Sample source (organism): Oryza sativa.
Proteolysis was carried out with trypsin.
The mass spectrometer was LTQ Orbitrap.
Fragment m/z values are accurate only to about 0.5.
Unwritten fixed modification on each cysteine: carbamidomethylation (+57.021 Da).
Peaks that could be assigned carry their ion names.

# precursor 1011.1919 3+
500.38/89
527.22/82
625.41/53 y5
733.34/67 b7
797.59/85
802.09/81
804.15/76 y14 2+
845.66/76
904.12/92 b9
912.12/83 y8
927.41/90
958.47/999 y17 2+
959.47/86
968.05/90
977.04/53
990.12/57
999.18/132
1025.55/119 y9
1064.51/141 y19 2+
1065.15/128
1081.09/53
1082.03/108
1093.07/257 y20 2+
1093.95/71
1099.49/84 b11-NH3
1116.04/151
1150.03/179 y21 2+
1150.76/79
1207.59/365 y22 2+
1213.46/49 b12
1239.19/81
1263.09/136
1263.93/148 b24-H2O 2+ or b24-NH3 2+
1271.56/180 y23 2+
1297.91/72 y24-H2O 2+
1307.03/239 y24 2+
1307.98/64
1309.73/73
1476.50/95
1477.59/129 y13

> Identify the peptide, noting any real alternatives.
{"YAAIAQDNGLVPIVEPEILLDGDHAIER": 0.99}

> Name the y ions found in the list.
y5, y8, y9, y13, y14, y17, y19, y20, y21, y22, y23 and y24.

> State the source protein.
Fructose-bisphosphate aldolase (OsJ_00159, B9EZ83), residues 201 to 228; it is shared, with other genes numbering 1.